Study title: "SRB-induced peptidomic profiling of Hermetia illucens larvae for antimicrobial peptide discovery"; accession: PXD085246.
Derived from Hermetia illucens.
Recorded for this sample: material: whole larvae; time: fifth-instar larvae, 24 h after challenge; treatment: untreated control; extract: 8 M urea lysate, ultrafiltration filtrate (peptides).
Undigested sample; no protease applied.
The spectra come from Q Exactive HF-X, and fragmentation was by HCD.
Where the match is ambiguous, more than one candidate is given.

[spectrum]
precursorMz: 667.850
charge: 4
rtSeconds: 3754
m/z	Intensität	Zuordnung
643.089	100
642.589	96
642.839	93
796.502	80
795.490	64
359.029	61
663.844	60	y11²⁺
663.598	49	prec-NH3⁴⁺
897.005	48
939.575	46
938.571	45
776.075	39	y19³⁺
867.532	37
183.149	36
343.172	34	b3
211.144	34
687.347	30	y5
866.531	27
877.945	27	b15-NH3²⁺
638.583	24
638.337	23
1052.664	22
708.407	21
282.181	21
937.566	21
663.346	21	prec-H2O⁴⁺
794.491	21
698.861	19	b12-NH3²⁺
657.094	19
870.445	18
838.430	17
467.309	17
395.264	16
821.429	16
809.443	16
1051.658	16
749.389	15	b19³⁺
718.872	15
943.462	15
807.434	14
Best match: RADVQPERFSRAPFNPLTYFRT (confidence 0.60)